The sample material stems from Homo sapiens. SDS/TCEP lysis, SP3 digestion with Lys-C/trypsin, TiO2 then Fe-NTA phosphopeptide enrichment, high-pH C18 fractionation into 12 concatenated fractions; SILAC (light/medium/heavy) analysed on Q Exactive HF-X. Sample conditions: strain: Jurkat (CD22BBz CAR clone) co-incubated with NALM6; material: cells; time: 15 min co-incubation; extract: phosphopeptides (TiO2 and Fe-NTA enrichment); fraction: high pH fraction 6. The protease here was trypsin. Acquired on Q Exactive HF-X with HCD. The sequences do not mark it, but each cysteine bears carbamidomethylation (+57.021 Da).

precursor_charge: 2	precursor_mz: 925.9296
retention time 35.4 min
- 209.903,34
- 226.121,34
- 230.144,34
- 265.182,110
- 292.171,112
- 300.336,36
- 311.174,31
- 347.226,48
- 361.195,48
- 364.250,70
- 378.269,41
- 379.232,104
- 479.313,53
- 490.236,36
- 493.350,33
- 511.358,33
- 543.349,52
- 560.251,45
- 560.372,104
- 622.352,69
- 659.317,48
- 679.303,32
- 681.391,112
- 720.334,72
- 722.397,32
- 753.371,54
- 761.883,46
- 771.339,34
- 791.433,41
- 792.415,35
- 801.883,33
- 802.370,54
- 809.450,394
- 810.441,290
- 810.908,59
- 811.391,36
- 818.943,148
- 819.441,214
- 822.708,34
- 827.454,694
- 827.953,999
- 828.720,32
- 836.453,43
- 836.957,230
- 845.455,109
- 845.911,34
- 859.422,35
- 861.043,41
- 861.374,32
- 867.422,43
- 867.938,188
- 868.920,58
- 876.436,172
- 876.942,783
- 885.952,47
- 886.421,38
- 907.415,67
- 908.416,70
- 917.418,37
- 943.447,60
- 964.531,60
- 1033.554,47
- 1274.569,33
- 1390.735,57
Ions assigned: [(265.18, "y2"), (292.17, "b2"), (361.20, "b3-98"), (378.27, "y3"), (479.31, "y4"), (490.24, "b4-98"), (622.35, "b5-98"), (720.33, "b5"), (722.40, "y6"), (771.34, "y12-18^2"), (801.88, "b13-98^2"), (876.94, "precursor-98^2"), (917.42, "precursor-17^2"), (964.53, "y8"), (1033.55, "y9-98"), (1274.57, "b10-98")]
Interpretation: R(+6.02)ES(+79.97)EK(+4.03)S(+79.97)LENETLNK(+4.03)
Certainty: secure, 99%
PTMs: a heavy SILAC label on R1, phosphorylation on S3, a SILAC label on K5, phosphorylation on S6 and a SILAC label on K14; Molecular formula: C62[13C]6H111[2H]8N21O34P2; Monoisotopic mass: 1849.8407 Da; Precursor mass error: +2.1 ppm; Share of listed intensity explained: 23%; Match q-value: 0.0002; Species: Homo sapiens; Neutral mass: 1849.845 Da